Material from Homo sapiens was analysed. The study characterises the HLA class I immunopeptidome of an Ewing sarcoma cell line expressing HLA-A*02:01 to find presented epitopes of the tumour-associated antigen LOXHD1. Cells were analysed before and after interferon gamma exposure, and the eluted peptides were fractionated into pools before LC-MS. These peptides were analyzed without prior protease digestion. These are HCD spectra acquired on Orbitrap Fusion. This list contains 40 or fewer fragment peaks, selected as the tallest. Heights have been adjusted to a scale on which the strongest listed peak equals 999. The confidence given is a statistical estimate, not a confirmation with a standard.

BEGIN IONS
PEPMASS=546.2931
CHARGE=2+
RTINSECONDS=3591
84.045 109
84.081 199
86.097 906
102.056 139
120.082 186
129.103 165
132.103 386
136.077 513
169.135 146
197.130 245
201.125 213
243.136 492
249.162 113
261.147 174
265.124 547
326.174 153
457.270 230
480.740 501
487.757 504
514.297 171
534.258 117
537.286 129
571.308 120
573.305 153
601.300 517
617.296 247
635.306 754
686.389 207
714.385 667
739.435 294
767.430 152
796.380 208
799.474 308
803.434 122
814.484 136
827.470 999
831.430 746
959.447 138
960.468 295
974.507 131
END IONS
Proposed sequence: RVSEELIM(+15.99)V, 99%
PTMs: oxidation on M8 | Calculated monoisotopic mass: 1090.5692 Da | Bonds covered: 4 of 8 | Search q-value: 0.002 | Protein match: Period circadian protein homolog 3 (PER3, P56645) | Location: 50-58 | Species: Homo sapiens | Precursor neutral mass: 1090.572 Da | Residues the ladder does not order: R1-E5
Peak identities: {"84.045": "immonium E-H2O", "86.097": "immonium L/I", "102.056": "immonium E", "201.125": "y2-CH4SO", "265.124": "y2", "487.757": "b8^2", "514.297": "p-CH4SO^2", "537.286": "p-H2O^2", "573.305": "a5", "601.300": "b5", "686.389": "a6", "714.385": "b6", "799.474": "a7", "827.470": "b7", "974.507": "b8"}
Probably mixed in: RM(+15.99)MVTPVEL, 2+, precursor 546.28. Ions: y1 132.103, y2 261.147, y4 457.270, b4 534.258, b5 635.306, b7 831.430, b8 960.468